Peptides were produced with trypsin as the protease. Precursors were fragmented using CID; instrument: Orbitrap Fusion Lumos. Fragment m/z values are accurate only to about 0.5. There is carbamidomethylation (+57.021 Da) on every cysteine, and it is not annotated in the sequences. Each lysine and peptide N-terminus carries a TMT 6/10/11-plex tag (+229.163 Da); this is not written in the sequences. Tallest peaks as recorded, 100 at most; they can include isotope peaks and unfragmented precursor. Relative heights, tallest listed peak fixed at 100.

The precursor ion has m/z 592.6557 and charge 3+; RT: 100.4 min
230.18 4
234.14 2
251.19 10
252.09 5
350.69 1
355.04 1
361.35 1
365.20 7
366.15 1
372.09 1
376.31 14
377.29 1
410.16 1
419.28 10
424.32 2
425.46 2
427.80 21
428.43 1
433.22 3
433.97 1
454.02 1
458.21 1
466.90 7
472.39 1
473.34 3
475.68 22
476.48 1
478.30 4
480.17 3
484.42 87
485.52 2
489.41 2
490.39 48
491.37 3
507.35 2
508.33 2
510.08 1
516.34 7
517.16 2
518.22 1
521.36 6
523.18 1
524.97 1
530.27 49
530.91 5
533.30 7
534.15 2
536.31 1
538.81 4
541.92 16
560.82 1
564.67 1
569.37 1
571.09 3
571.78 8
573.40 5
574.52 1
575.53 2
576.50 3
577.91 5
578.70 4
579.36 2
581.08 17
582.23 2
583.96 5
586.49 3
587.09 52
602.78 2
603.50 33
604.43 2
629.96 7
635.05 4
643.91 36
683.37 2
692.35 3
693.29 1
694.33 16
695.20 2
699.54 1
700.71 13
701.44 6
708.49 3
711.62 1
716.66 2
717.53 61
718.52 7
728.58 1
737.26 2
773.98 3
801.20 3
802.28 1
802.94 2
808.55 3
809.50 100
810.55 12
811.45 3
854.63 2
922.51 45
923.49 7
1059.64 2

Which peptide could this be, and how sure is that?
{"MFADDLHNLNK": "near certain"}

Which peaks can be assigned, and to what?
y(1)+ at 376.31 | y(1)+ isotope at 377.29 | y(5)++ at 427.80 | y(6)++ at 484.42 | y(2)+ at 490.39 | y(2)+ isotope at 491.37 | b(2)+ at 508.33 | b(7)++ at 530.27 | y(7)++ at 541.92 | b(3)+ at 579.36 | y(3)+ at 603.50 | y(3)+ isotope at 604.43 | b(9)++ at 643.91 | b(4)+ at 694.33 | b(4)+ isotope at 695.20 | b(10)++ at 700.71 | y(10)++ at 708.49 | y(4)+ at 717.53 | y(4)+ isotope at 718.52 | b(5)+ at 809.50 | b(5)+ isotope at 810.55 | b(6)+ at 922.51 | b(6)+ isotope at 923.49

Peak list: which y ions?
y1, y2, y3, y4, y5, y6, y7 and y10.

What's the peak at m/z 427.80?
m/z 427.80, ion y(5)++, the last 5 residues (HNLNK), charge 2+.